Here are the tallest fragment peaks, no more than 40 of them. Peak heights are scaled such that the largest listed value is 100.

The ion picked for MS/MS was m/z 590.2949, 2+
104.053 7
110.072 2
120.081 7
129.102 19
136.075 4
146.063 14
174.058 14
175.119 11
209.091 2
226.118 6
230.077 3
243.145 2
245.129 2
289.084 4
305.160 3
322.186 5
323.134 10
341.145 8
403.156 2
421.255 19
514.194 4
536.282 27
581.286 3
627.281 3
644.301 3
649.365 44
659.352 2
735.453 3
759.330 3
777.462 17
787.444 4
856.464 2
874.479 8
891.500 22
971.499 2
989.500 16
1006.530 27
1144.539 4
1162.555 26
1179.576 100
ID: (+42.01)-MDNKLDVFR - 99%
Formula: C51H82N14O16S | Share of listed intensity explained: 79% | Protein match: Sulfotransferase 1 family member D1 (Sult1d1, Q3UZZ6) | Residues: 1-9 | Organism: Mus musculus | Neutral mass: 1178.575 Da | Residues the ladder does not order: none
Assigned peaks: 104.053 M immonium, 120.081 F immonium, 146.063 a1, 174.058 b1, 175.119 y1, 230.077 internal DN, 243.145 internal NK, 289.084 b2, 305.160 y2-NH3, 322.186 y2, 421.255 y3, 514.194 b4-NH3, 536.282 y4, 581.286 prec-H2O 2+, 627.281 b5-NH3, 644.301 b5, 649.365 y5, 759.330 b6, 777.462 y6, 874.479 y7-NH3, 891.500 y7, 989.500 y8-NH3, 1006.530 y8, 1179.576 prec

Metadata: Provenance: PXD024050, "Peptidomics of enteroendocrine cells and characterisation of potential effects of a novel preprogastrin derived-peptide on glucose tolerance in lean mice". The material is from Mus musculus. Enzyme: trypsin. Source instrument: Q Exactive.